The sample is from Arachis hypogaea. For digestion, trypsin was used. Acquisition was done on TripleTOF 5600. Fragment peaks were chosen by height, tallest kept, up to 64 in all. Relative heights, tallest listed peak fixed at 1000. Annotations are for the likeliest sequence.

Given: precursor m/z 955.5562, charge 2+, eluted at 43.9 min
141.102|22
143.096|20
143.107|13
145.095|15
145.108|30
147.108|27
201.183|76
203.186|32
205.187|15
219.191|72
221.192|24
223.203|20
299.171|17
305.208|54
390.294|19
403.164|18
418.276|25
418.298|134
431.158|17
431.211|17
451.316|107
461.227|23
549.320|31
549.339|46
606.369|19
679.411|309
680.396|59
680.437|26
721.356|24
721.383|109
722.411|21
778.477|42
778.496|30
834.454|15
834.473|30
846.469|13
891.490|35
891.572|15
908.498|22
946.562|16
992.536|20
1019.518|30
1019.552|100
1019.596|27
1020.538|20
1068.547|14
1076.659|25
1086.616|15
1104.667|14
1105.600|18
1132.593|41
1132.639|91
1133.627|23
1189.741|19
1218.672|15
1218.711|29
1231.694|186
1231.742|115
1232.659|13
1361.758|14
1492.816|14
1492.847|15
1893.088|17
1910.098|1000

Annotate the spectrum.
- 451.316: y1
- 679.411: y3
- 778.477: y4
- 891.572: y5
- 1076.659: y7
- 1189.741: y8
- 1361.758: y10
- 1492.816: y11
- 418.298: b1
- 549.339: b2
- 606.369: b3
- 721.383: b4
- 834.473: b5
- 891.490: b6
- 1019.552: b7
- 1132.639: b8
- 1231.694: b9
- 390.294: a1
- 946.562: p-H2O++
- 299.171: internal LGQ

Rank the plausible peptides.
(itraq8)-LMGDLGQIVPMK(itraq8) (prob. 99%)